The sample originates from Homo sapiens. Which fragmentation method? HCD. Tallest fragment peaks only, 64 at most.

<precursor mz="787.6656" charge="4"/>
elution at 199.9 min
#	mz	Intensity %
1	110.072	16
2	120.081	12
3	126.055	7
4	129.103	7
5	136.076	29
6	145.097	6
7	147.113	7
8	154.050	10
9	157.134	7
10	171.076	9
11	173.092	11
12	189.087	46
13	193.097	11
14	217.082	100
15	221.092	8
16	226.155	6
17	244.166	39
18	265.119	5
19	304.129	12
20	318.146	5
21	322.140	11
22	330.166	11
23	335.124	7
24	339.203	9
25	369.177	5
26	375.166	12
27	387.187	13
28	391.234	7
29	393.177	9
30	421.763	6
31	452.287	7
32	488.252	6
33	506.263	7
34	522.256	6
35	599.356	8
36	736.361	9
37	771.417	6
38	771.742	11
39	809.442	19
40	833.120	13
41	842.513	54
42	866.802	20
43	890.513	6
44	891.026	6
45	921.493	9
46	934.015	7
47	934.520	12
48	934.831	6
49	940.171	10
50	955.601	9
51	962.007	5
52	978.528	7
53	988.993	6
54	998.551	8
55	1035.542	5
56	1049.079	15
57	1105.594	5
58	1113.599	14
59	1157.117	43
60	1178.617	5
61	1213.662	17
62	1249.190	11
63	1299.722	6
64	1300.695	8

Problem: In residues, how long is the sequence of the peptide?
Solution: 28 residues in total.

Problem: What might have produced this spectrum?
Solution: SEIGYTALSETESPRLFSSHLPIQLFPK (confidence 0.99)

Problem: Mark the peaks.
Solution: 110.07 immonium H, 120.08 immonium F, 129.10 y1-18, 136.08 immonium Y, 145.10 int(TA-28), 147.11 y1, 173.09 int(TA), 189.09 a2, 193.10 int(GY-28), 217.08 b2, 221.09 int(GY), 226.16 y2-18, 244.17 y2, 265.12 int(YT), 304.13 int(GYT-18), 322.14 int(GYT), 330.17 b3, 339.20 int(PIQ), 369.18 b4-18, 387.19 b4, 391.23 y3, 393.18 int(GYTA), 421.76 y7^2, 452.29 int(LPIQ), 599.36 int(PIQLF), 771.74 y20^3, 809.44 y21^3, 833.12 y22^3, 842.51 y7, 866.80 y23^3, 890.51 y15^2, 940.17 y25^3, 955.60 y8, 998.55 y17^2, 1049.08 y18^2, 1113.60 y19^2, 1157.12 y20^2, 1213.66 y21^2